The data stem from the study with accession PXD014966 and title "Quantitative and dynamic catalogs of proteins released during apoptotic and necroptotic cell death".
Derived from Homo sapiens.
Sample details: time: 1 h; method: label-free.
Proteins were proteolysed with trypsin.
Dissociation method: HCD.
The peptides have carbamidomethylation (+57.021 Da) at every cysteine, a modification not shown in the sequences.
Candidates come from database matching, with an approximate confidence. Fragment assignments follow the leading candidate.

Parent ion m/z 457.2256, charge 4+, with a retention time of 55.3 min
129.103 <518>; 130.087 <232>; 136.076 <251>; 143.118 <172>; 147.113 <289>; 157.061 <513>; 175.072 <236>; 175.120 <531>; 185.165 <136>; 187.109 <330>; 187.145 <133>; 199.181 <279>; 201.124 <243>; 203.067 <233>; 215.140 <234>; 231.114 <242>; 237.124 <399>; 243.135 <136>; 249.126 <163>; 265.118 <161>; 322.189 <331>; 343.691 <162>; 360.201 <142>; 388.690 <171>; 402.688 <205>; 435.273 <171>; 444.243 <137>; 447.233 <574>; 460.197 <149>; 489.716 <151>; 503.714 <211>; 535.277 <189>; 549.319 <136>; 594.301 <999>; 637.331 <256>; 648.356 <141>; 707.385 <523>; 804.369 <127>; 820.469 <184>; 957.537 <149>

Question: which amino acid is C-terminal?
Arginine, R.

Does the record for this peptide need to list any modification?
No reportable modification.

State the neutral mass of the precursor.
The calculation (m/z − 1.00728) × 4 returns 1824.873 Da.

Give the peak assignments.
594.301 → y5+
447.233 → y4+
175.120 → y1+
707.385 → y6+
175.072 → a2+
203.067 → b2+
503.714 → b9++
820.469 → y7+
957.537 → y8+
360.201 → y3+

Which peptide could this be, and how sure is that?
SDVEDHSVHLLFSANR
Conf.: almost certain, 99%